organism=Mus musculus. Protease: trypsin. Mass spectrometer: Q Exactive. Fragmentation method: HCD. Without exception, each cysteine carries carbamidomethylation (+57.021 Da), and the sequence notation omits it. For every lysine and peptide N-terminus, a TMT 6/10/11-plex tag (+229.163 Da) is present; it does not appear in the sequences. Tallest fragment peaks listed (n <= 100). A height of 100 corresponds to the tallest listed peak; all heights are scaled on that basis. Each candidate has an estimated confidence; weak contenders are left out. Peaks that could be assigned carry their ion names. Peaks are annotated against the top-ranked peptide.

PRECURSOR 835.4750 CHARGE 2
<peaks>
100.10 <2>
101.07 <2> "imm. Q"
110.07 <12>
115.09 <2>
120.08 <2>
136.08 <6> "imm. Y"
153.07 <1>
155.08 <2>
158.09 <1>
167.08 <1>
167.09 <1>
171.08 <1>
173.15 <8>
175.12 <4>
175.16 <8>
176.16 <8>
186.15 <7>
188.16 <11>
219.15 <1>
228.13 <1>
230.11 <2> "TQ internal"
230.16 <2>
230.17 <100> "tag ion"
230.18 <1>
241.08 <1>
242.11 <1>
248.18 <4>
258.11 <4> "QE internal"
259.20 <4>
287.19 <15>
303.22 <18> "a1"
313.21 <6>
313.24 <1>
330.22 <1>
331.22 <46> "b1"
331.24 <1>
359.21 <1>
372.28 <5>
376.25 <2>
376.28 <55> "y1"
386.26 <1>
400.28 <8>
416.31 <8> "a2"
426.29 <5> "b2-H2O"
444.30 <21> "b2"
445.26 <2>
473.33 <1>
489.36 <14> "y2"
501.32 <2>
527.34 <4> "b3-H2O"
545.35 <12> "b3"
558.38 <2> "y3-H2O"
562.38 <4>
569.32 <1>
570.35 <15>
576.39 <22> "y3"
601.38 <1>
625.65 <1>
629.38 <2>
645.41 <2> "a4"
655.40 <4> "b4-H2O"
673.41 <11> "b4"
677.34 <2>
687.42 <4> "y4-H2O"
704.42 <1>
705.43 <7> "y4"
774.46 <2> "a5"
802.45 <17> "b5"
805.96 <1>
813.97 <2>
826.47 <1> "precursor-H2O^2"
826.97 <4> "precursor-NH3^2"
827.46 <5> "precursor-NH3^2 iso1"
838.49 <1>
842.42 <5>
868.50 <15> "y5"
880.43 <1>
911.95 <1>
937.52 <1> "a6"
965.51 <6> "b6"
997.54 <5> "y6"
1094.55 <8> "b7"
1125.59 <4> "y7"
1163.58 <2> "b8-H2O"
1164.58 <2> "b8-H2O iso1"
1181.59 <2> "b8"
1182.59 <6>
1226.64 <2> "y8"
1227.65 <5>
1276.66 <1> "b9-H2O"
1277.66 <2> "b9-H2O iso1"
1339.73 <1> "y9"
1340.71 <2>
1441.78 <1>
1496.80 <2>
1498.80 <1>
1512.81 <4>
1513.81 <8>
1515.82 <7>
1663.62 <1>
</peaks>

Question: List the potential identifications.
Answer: TITQEYESIK
Probability: 0.99